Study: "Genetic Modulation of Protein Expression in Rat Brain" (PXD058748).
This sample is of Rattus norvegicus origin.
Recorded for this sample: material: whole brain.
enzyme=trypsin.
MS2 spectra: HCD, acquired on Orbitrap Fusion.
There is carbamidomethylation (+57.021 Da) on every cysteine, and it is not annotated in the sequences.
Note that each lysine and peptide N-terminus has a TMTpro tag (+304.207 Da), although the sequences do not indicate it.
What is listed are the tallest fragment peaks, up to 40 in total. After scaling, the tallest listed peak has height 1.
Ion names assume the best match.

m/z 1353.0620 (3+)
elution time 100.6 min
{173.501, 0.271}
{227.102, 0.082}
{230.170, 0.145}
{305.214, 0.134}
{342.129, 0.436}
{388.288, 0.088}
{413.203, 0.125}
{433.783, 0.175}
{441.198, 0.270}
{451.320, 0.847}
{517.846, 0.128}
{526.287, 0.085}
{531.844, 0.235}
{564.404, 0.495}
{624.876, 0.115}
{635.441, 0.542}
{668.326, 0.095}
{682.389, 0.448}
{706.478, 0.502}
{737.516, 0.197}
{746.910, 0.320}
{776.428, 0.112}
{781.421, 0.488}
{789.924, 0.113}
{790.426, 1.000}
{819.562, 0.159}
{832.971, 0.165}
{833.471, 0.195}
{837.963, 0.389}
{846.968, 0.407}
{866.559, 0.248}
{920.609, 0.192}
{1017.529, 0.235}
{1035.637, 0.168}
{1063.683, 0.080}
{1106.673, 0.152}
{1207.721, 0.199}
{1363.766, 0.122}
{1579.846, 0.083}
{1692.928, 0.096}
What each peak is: 451.320 -> y1 +K; 564.404 -> y2 +L; 635.441 -> y3 +A; 706.478 -> y4 +A; 819.562 -> y5 +L; 920.609 -> y6 +T; 1035.637 -> y7 +D; 1106.673 -> y8 +A; 1207.721 -> y9 +T; 737.516 -> b1 +K; 866.559 -> b2 +E; 433.783 -> b2^2; 531.844 -> b4^2 +PV; 624.876 -> b6^2 +GE; 1363.766 -> b7 +D; 682.389 -> b7^2; 746.910 -> b8^2 +E; 1579.846 -> b9 +S; 790.426 -> b9^2; 1692.928 -> b10 +I; 846.968 -> b10^2; 1017.529 -> b13^2 +PED; 781.421 -> b9-H2O^2; 837.963 -> b10-H2O^2; 227.102 -> int EP; 342.129 -> int PED; 441.198 -> int PEDV; 668.326 -> int PEDVLN; 305.214 -> cleaved tag
Peptide call: KEPVGEDESIPEDVLNFDDLTADTLAALK
Match probability: 99%
Runners-up: none
Modified residues: only the fixed ones; Formula: C161[13C]21H293N35[15N]6O61; Calculated monoisotopic mass: 4056.1612 Da; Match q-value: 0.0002; From protein: Serine--tRNA ligase, cytoplasmic (Sars1, Q6P799); Taxon: Rattus norvegicus